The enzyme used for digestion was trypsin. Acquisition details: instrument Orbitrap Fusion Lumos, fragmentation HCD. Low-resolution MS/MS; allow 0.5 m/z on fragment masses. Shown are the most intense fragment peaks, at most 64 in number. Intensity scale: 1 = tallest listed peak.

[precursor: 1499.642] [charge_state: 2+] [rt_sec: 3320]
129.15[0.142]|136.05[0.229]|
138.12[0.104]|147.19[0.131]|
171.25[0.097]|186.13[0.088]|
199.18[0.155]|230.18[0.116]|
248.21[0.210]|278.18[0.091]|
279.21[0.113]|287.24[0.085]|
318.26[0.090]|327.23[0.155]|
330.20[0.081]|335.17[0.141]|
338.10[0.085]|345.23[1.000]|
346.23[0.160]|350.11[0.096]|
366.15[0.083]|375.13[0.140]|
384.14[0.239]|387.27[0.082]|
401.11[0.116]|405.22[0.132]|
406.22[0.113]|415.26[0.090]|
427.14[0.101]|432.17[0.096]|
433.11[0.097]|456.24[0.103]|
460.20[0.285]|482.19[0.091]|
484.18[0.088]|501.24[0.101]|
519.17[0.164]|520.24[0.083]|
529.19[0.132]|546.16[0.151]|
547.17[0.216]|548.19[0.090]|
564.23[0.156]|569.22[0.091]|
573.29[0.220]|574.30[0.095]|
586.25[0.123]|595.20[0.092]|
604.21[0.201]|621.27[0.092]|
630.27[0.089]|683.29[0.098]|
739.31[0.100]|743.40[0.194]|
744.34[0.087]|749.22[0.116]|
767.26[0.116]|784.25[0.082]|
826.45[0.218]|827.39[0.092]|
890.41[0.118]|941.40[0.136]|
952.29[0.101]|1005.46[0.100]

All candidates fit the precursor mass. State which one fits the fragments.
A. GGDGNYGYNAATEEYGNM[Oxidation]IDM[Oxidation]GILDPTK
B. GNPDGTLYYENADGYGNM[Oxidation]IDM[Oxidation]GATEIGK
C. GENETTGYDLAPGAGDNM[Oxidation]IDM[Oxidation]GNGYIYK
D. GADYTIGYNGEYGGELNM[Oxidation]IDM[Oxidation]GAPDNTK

A (GGDGNYGYNAATEEYGNM[Oxidation]IDM[Oxidation]GILDPTK). The b and y ion matches total 14 for A, 3 for B, 2 for C and 5 for D.

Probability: 99%
Assignments:
| m/z | ion |
|---|---|
| 136.05 | immonium Y |
| 147.19 | y_1 |
| 230.18 | y_2-18 or b_3 |
| 248.21 | y_2 |
| 287.24 | b_4 |
| 327.23 | y_3-18 |
| 345.23 | y_3 |
| 384.14 | b_5-17 |
| 401.11 | b_5 |
| 460.20 | y_4 |
| 546.16 | b_6-18 |
| 547.17 | b_6-17 |
| 548.19 | b_6-17 13C |
| 564.23 | b_6 |
| 573.29 | y_5 |
| 574.30 | y_5 13C |
| 604.21 | b_7-17 |
| 621.27 | b_7 |
| 743.40 | y_7 |
| 744.34 | y_7 13C |
| 767.26 | b_8-17 |
| 784.25 | b_8 |
| 890.41 | y_8 |
| 941.40 | a_10 |
| 952.29 | b_10-17 |
| 1005.46 | y_9 |